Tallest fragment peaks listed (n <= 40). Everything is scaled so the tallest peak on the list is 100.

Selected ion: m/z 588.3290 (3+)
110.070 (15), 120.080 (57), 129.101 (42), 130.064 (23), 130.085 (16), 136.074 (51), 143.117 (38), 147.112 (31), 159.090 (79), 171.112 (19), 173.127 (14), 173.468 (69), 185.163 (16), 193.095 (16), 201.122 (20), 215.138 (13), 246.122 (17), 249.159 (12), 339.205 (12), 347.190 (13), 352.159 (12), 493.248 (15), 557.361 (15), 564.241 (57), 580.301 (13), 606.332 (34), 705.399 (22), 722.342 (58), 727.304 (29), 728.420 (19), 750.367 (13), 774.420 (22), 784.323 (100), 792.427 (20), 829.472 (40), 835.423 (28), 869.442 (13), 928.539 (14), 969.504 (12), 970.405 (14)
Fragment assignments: 147.112 = y1+ +K | 557.361 = y5+ | 728.420 = y7+ +GN | 829.472 = y8+ +T | 928.539 = y9+ +V | 352.159 = b3+ +VDH | 722.342 = b6+ +IQE | 835.423 = b7+ +I | 129.101 = y1-H2O+ | 130.085 = y1-NH3+ | 110.070 = imm(H)
Hits:
1. VDHIQEIVTGNPTVIK (90%)
PTMs: none | Formula: C78H131N21O25 | Theoretical neutral mass: 1761.9625 Da | Precursor error: +1.5 ppm | Intensity explained: 26% | Bond coverage: 7 of 15 | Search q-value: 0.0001 | Neutral mass: 1761.965 Da | Order not shown by the fragments: V1-H3, I4-E6, G10-N11, P12-I15
Probably mixed in: GQLHGIVSWGYGC[Carbamidomethyl]AEK, 3+, precursor 587.95. Ions: 347.190 = y3+ | 493.248 = b5+ | 564.241 = y5+ | 606.332 = b6+ | 705.399 = b7+ | 727.304 = y6+ | 784.323 = y7+ | 792.427 = b8+ | 970.405 = y8+

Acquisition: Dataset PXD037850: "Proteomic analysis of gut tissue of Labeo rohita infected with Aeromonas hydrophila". The sample is from Labeo rohita. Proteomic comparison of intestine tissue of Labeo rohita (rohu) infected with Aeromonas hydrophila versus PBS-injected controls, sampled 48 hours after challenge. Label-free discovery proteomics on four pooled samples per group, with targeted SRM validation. Recorded for this sample: material: intestine tissue; treatment: vehicle (PBS injection); time: 48 hours post infection. Protease: trypsin. The instrument was Orbitrap Fusion, and the fragmentation method was HCD.